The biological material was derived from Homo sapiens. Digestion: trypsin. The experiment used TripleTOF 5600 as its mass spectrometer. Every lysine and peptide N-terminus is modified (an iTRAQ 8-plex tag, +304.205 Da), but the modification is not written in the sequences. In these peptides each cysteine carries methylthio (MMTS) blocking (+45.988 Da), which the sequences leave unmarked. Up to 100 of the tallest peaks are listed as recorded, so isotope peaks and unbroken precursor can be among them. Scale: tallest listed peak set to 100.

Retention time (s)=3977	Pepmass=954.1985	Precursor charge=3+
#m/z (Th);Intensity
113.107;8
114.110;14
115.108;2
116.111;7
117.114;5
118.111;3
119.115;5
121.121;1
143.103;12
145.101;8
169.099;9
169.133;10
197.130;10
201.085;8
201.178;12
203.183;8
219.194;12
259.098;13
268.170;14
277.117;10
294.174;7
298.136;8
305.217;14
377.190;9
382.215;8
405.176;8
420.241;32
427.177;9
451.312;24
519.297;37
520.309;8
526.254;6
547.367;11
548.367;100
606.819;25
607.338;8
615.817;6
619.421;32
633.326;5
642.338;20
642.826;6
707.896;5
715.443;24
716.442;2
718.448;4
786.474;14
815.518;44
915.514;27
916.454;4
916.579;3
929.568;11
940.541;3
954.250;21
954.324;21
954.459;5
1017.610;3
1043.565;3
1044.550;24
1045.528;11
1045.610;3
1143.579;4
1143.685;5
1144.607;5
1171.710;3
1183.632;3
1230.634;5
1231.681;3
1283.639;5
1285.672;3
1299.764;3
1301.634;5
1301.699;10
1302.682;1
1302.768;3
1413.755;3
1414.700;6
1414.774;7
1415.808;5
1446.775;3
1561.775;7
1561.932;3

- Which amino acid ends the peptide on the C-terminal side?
  Lysine, symbol K.

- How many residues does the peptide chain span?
  Residues: 22.

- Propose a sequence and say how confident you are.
  DVPVAEEVSALFAGELNPVAPK
Chance of being right: 0.99

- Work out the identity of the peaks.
  548.367	y2
815.518	y5
619.421	y3
420.241	b1
915.514	b6
1044.550	b7
715.443	b4
451.312	y1
114.110	tag reporter
786.474	b5
929.568	y6
197.130	internal VP
169.133	internal VP-CO
1301.699	b10
169.099	internal AP
113.107	tag reporter
405.176	internal FAGE
116.111	tag reporter
1414.774	b11
526.254	internal PVAEE
119.115	tag reporter
1230.634	b9
117.114	tag reporter
1171.710	y8
1299.764	y10
118.111	tag reporter
115.108	tag reporter
716.442	b4+i
121.121	tag reporter

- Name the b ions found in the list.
  b1, b4, b5, b6, b7, b9, b10 and b11.

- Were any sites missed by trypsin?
  The peptide contains none.

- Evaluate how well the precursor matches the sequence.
  The m/z should be 954.2021 in theory, so the error is -3.7 ppm.